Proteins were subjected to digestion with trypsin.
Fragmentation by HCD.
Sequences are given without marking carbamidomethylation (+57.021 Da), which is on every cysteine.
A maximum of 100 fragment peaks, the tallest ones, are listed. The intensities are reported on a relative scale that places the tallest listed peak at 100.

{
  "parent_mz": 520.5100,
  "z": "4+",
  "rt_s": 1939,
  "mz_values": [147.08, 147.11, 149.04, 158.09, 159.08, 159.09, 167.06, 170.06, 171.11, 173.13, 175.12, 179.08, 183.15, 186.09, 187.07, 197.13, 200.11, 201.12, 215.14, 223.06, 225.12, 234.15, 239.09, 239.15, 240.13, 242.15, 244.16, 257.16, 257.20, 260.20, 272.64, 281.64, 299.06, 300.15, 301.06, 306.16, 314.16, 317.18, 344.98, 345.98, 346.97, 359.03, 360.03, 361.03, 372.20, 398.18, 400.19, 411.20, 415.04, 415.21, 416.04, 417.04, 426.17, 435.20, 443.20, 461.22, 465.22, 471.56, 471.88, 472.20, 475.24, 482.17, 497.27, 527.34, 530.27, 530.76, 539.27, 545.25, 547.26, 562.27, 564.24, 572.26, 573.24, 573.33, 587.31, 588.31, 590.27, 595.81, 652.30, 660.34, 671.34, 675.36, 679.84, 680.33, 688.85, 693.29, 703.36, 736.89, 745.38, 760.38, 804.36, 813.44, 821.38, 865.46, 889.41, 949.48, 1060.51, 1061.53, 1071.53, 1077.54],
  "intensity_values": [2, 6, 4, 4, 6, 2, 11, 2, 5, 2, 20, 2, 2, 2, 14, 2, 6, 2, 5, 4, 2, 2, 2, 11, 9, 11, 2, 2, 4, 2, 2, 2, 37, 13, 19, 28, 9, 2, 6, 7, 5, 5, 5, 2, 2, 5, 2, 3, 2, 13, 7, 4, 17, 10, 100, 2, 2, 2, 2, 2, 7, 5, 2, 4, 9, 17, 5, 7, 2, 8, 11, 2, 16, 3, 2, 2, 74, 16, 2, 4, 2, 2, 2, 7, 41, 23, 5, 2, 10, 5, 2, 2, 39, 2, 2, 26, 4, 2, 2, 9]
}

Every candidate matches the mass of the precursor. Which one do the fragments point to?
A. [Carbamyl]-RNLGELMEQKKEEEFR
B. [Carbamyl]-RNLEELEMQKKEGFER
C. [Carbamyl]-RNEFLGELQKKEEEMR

Option C: [Carbamyl]-RNEFLGELQKKEEEMR. The matched b and y ions number 3 for A, 3 for B and 22 for C.

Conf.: 90%
Matched peaks: 158.09 = y1-NH3, 159.08 = int. GE-CO, 171.11 = int. LG, 175.12 = y1, 187.07 = int. GE, 200.11 = b1, 242.15 = int. LQ, 257.16 = int. QK, 257.20 = int. KK, 300.15 = int. LGE, 306.16 = y2, 314.16 = b2, 411.20 = y6^2, 415.21 = a3, 426.17 = b3-NH3, 435.20 = y3, 443.20 = b3, 475.24 = y7^2, 530.27 = y8-H2O^2, 530.76 = y8-NH3^2, 539.27 = y8^2, 562.27 = a4, 564.24 = y4, 572.26 = b4-H2O, 573.24 = b4-NH3, 590.27 = b4, 595.81 = y9^2, 660.34 = y10^2, 675.36 = a5, 679.84 = y11-H2O^2, 680.33 = y11-NH3^2, 688.85 = y11^2, 693.29 = y5, 703.36 = b5, 745.38 = y12^2, 760.38 = b6, 804.36 = y6-NH3, 821.38 = y6, 889.41 = b7, 949.48 = y7, 1060.51 = y8-NH3, 1077.54 = y8